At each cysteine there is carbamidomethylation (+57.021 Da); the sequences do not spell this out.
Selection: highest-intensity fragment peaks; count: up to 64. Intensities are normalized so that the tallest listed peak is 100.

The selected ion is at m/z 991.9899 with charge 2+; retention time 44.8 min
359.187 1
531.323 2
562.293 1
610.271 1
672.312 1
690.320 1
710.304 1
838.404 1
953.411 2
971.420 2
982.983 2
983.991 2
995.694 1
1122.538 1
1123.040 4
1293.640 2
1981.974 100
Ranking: {"TKETTEFTVN[Deamidated]GQDALATR": "30%", "TKETTEFTVNGQ[Deamidated]DALATR": "10%"}
The doubt is over which residue is modified.
Peak annotations (top candidate):
359.187 1 b3
531.323 2 y5
562.293 1 none
610.271 1 none
672.312 1 b6-H2O
690.320 1 b6
710.304 1 none
838.404 1 none
953.411 2 none
971.420 2 none
982.983 2 parent-H2O²⁺
983.991 2 none
995.694 1 none
1122.538 1 none
1123.040 4 none
1293.640 2 y12
1981.974 100 none

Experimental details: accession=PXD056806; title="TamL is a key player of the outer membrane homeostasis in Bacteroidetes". The origin of the sample is Flavobacterium johnsoniae. Cleavage enzyme: trypsin. Mass spectrometer: timsTOF Pro.